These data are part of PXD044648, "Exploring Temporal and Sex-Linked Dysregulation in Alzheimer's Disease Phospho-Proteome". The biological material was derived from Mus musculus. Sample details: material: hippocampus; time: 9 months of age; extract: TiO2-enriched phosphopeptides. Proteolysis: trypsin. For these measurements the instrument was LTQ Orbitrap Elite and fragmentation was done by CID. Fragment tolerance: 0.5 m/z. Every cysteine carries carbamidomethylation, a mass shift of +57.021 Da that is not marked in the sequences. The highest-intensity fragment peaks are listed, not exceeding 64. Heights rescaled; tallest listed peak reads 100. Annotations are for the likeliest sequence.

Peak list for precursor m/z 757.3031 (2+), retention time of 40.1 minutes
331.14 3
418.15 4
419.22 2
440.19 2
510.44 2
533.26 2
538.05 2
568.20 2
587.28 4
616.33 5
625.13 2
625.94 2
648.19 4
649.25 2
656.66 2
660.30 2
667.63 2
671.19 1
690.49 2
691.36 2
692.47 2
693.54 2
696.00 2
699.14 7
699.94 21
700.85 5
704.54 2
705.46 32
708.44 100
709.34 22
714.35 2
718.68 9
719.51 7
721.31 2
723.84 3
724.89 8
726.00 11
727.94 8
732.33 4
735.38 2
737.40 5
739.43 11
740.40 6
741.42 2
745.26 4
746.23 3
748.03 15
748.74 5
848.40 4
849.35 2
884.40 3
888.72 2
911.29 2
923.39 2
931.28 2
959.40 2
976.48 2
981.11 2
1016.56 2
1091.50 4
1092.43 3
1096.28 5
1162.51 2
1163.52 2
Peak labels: 331.14: y3, 418.15: y4, 848.40: y8, 976.48: y9, 1091.50: y10, 1096.28: b10, 440.19: b5-H3PO4, 568.20: b6-H3PO4, 708.44: p-H3PO4(2+), 748.03: p-H2O(2+), 419.22: y4 iso1, 1092.43: y10 iso1
Sequences that fit:
* S[Phospho]PSADQSLDDSPSK [favoured]
* SPS[Phospho]ADQSLDDSPSK [outside chance]
Organism: Mus musculus; Observed mass: 1512.592 Da